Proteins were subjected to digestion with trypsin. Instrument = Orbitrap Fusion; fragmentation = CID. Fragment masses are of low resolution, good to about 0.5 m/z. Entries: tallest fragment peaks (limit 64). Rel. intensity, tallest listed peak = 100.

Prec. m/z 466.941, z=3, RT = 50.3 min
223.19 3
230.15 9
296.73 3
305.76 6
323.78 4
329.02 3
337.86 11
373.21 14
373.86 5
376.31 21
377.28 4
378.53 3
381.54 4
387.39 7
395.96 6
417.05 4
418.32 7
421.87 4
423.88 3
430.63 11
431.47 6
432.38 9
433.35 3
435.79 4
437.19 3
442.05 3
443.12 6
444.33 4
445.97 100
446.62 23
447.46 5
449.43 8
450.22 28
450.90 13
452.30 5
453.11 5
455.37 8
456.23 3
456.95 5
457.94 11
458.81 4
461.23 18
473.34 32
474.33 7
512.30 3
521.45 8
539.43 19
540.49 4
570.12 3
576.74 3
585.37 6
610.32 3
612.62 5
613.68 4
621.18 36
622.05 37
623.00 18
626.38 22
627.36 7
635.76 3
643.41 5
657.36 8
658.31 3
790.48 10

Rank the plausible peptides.
[+229.1629]-RSSNVSYK[+229.1629]
Match probability: 0.99

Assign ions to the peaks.
473.34 b2, 626.38 y3, 376.31 y1, 539.43 y2, 461.23 precursor-H2O 3+, 337.86 b4 2+, 430.63 b6 2+, 474.33 b2 13C, 627.36 y3 13C, 377.28 y1 13C, 540.49 y2 13C

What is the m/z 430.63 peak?
The ion at m/z 430.63 is b6 2+, corresponding to the first 6 residues (RSSNVS), charge 2+.